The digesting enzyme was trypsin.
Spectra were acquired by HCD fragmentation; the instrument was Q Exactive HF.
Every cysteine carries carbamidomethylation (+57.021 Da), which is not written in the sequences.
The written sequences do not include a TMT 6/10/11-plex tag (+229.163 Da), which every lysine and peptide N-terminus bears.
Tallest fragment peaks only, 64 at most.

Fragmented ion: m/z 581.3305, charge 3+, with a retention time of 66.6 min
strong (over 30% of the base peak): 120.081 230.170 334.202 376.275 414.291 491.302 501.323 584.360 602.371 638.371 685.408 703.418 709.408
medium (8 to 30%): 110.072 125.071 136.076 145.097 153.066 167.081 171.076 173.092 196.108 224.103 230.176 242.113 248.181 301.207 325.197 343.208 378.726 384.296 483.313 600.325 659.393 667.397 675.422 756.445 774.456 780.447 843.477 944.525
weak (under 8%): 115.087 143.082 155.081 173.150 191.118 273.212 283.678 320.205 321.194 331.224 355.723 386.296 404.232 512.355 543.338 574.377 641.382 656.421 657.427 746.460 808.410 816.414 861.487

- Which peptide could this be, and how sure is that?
  ALSTTASTAAFDK
Match confidence: confident, 99%

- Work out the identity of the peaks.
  {"y1 +K": 376.275, "y2 +D": 491.302, "y3 +F": 638.371, "y4 +A": 709.408, "y5 +A": 780.447, "b1 +A": 301.207, "b2 +L": 414.291, "b3 +S": 501.323, "b4 +T": 602.371, "b5 +T": 703.418, "b6 +A": 774.456, "b7 +S": 861.487, "b3-H2O": 483.313, "b4-H2O": 584.360, "b5-H2O": 685.408, "b6-H2O": 756.445, "b7-H2O": 843.477, "b8-H2O": 944.525, "a1": 273.212, "a2": 386.296, "a4": 574.377, "a5": 675.422, "a6": 746.460, "int AA-CO": 115.087, "int AA": 143.082, "int TA-CO": 145.097, "int TA-H2O": 155.081, "int TA": 173.092, "immonium F": 120.081, "cleaved tag": 230.170}

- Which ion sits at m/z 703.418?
  m/z 703.418 is identified as b5, representing the first 5 residues (ALSTT), charge 1+.